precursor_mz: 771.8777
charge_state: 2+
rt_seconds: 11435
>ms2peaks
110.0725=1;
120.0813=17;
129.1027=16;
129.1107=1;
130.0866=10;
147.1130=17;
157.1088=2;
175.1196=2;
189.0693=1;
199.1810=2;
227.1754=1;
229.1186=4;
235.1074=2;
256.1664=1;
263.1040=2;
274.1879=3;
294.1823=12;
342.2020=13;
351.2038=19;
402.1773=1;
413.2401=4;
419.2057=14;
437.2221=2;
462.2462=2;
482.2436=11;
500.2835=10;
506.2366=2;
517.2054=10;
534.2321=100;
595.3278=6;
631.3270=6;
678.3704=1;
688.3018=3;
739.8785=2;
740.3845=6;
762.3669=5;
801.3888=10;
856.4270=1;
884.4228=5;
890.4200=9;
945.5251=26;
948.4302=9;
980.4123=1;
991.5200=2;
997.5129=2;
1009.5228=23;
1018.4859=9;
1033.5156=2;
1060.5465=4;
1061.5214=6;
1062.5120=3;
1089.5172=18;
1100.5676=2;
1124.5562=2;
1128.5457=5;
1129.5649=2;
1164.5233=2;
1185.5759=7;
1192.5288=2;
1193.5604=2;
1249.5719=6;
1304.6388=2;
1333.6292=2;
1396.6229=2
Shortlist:
- RFDDPGLM[Oxidation]LMGFK (very strong)
Mods: oxidation on M8; Share of listed intensity explained: 74%; Species: Homo sapiens; Residues whose order the peaks leave open: R1-D3, P5-G6
Ion assignments: 534.2321 b4 | 945.5251 y9-CH4SO | 1009.5228 y9 | 351.2038 y3 | 120.0813 Imm-F | 147.1130 y1 | 129.1027 y1-H2O | 419.2057 b3 | 294.1823 y2 | 482.2436 y4 | 517.2054 b4-NH3 | 801.3888 b7 | 130.0866 y1-NH3 | 948.4302 b8 | 1185.5759 b11-CH4SO | 1061.5214 b9 | 595.3278 y5 | 1249.5719 b11 | 884.4228 b8-CH4SO | 1128.5457 b10-CH4SO | 1060.5465 y10-CH4SO | 688.3018 b6 | 263.1040 int FD | 1124.5562 y10 | 739.8785 p-CH4SO^2+ | 997.5129 b9-CH4SO | 506.2366 a4 | 1033.5156 a9 | 235.1074 int FD-CO | 678.3704 y6-CH4SO | 402.1773 b3-NH3 | 189.0693 int MG

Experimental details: The sample analysed here came from Homo sapiens. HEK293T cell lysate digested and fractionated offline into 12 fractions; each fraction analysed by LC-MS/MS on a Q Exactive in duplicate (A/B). Recorded for this sample: strain: HEK293T; material: cells; method: Q Exactive, data-dependent MS/MS. Digestion protease: trypsin. Fragmentation = HCD.